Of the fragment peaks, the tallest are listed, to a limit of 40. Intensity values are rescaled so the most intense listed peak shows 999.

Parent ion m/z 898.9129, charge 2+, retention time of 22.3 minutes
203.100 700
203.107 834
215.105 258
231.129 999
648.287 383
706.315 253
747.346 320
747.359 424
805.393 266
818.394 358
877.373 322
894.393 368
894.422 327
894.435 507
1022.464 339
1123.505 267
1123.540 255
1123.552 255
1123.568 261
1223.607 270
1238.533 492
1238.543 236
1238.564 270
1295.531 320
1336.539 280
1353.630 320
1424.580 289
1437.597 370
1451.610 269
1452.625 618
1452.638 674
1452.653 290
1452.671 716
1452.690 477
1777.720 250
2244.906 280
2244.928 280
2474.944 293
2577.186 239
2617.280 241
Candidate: VDDTQFVRFDNDAASP
Posterior probability: 0.90
PTMs: none
Calculated monoisotopic mass: 1795.8013 Da
Cleavages seen: 7 of 15
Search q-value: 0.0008
Protein: HLA class I histocompatibility antigen, alpha chain E (HLA-E, P13747)
Neutral mass: 1795.811 Da
Ion assignments:
| m/z | ion |
|---|---|
| 203.100 | y2 |
| 215.105 | b2 |
| 706.315 | b6 |
| 805.393 | b7 |
| 1223.607 | b10 |
| 1238.564 | y11 |
| 1452.638 | b12 |

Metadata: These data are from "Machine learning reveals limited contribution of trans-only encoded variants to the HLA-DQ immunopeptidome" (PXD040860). Origin (species): Homo sapiens. Conditions of this sample: run type: fraction series; strain: IHW09031; material: HLA-homozygous B lymphoblastoid cells; medium: RPMI with 15% fetal bovine serum and sodium pyruvate; extract: HLA-DQ-bound peptides (SPVL3 antibody affinity eluate); fraction: RP-HPLC fraction 21. Take into account that no protease digestion was applied to these peptides. MS instrument: TripleTOF 5600.